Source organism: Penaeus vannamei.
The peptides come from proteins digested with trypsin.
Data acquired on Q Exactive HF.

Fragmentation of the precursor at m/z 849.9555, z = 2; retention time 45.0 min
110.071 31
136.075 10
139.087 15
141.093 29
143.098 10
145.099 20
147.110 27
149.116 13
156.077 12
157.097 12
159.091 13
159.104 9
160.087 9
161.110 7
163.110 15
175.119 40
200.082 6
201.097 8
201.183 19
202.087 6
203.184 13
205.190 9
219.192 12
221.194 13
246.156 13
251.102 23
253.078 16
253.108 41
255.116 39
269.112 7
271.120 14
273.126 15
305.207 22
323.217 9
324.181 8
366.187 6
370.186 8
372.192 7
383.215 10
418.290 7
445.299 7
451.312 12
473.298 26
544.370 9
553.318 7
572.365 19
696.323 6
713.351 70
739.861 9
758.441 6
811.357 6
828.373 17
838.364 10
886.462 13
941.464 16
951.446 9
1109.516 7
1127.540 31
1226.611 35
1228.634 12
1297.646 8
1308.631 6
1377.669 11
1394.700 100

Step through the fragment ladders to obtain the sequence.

The neutral mass of the precursor (m/z 849.9555, 2+) is 1697.896 Da.

y series, read from the C-terminus, starting from water plus a proton (19.018):
y1 175.119: +156.101 = R
y2 246.156: +71.037 = A
y3 383.215: +137.059 = H
y5 553.318: +170.103 = possibly A + V, or G + L/I
y6 713.351: +160.033 = C(+57.02)
y7 828.373: +115.022 = D
y8 941.464: +113.091 = L/I
y9 1127.540: +186.076 = W
y10 1226.611: +99.071 = V
y11 1297.646: +71.035 = A
From the end of the y ladder to the whole peptide (MH+): 401.26 = P with the terminal +304.21

The b ions, taken from the N-terminus, build up from a proton (1.007):
b2 473.298: +472.291 = possibly A + P, after taking off the terminal +304.21
b3 572.365: +99.067 = V
b4 758.441: +186.076 = W

Combined: (itraq8)-PAVWLDC(cam)(170.103 Da)HAR. These steps give only the mass of each gap. Any L could be I.

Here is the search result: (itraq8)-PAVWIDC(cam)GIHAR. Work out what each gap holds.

Gap 170.103 -> GI (170.106)
Calculated mass 1697.898 Da; observed 1697.896 Da.

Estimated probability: 0.99
Ion assignments: {"110.071": "H immonium", "159.091": "W immonium", "175.119": "y1", "246.156": "y2", "366.187": "y3-NH3", "383.215": "y3", "473.298": "b2", "544.370": "a3", "553.318": "y5", "572.365": "b3", "696.323": "y6-NH3", "713.351": "y6", "758.441": "b4", "811.357": "y7-NH3", "828.373": "y7", "941.464": "y8", "1127.540": "y9", "1226.611": "y10", "1297.646": "y11"}